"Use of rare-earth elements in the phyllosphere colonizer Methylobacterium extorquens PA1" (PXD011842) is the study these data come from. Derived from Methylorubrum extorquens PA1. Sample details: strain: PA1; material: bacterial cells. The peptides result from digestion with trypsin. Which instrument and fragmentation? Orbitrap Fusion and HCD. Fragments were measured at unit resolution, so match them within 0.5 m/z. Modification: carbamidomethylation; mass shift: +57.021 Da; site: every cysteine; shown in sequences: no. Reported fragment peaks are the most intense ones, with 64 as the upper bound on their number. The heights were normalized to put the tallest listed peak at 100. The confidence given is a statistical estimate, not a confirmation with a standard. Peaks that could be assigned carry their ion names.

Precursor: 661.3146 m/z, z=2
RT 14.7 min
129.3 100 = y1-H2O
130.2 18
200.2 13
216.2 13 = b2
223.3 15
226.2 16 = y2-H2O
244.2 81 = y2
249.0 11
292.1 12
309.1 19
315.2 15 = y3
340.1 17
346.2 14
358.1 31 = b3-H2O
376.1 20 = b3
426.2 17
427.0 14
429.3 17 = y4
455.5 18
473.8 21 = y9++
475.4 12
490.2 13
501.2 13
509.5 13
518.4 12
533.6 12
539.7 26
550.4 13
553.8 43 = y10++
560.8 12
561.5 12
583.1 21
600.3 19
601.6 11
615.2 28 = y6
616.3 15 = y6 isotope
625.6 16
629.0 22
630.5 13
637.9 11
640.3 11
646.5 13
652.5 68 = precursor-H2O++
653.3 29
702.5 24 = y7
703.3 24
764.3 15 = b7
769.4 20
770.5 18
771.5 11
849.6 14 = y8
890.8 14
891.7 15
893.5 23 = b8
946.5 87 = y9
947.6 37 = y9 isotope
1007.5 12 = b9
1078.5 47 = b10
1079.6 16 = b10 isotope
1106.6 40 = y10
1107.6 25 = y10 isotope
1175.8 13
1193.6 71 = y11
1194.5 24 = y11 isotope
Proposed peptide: KSCPFSGENAPK (prob. 99%)
PTMs: only the fixed ones | Molecular formula: C56H88N16O19S | Mass error: +1.1 ppm | Matched intensity: 61% | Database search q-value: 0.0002 | Protein: Small ribosomal subunit protein bS18 (rpsR, A9W8G3) | Location: 20-31 | Precursor neutral mass: 1320.615 Da | Residues whose order the peaks leave open: P11-K12